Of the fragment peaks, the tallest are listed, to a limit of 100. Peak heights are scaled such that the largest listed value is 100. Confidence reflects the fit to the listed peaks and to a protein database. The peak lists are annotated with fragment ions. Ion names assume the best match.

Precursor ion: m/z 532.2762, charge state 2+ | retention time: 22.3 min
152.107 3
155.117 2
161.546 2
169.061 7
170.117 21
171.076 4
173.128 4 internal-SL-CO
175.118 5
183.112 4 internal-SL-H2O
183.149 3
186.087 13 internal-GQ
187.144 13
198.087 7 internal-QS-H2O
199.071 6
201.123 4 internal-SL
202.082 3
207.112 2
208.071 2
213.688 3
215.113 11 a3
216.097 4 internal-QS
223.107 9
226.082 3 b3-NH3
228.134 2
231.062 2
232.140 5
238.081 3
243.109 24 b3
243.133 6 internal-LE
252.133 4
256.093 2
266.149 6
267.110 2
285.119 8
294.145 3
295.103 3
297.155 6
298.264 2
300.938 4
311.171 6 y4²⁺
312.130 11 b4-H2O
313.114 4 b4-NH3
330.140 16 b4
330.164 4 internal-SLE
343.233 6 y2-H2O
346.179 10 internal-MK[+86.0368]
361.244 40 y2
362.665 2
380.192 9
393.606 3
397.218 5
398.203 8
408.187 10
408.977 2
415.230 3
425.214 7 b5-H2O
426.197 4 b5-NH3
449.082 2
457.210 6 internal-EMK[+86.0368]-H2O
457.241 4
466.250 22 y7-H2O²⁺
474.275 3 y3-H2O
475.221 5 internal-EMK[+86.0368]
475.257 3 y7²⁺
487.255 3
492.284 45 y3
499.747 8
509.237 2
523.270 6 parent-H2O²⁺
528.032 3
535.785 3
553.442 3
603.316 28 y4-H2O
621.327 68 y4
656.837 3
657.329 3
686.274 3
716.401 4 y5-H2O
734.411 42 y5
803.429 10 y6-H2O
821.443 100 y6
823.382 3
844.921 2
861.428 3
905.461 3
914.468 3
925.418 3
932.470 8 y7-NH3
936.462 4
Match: GGQSLEMK[+86.0368]K - about even, 55%; or GGQSLEMKK[+86.0368] - less likely, 30%
These differ only in where the modification sits.

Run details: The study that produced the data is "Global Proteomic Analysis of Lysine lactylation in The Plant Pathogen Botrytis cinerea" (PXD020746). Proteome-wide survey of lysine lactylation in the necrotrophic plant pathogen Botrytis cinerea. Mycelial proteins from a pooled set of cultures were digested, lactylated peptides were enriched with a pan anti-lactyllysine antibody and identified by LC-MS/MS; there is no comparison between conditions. The sample: organism: Botrytis cinerea; strain: B05.10; material: mycelium; genotype: wild type; medium: YEPD; extract: anti-lactyllysine enriched tryptic peptides. The protease here was trypsin. Measured on Q Exactive HF (HCD).